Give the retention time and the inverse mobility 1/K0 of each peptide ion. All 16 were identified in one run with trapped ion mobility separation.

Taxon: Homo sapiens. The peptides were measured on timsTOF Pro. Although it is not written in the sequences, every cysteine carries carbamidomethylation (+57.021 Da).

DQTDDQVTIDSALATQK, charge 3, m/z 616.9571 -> 1/K0 0.903, RT 53.8 min
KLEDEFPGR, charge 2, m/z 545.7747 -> 1/K0 0.850, RT 31.6 min
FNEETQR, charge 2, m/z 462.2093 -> 1/K0 0.807, RT 12.1 min
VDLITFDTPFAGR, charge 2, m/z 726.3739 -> 1/K0 1.020, RT 83.3 min
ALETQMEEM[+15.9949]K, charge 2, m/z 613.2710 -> 1/K0 0.913, RT 27.4 min
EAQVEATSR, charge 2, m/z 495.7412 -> 1/K0 0.825, RT 9.4 min
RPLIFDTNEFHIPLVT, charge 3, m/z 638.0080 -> 1/K0 0.836, RT 91.7 min
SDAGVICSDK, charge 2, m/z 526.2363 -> 1/K0 0.855, RT 20.8 min
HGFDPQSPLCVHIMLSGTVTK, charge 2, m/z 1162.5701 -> 1/K0 1.291, RT 67.0 min
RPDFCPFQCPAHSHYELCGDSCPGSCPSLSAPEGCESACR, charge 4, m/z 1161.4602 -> 1/K0 0.995, RT 56.2 min
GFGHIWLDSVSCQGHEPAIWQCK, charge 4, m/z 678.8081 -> 1/K0 0.927, RT 69.6 min
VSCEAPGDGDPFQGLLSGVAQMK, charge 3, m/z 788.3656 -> 1/K0 1.018, RT 92.2 min
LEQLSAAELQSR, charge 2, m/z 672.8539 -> 1/K0 0.969, RT 44.8 min
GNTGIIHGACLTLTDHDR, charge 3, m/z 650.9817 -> 1/K0 0.920, RT 43.4 min
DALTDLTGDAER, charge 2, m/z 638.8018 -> 1/K0 0.943, RT 55.4 min
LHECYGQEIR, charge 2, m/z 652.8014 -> 1/K0 0.947, RT 25.0 min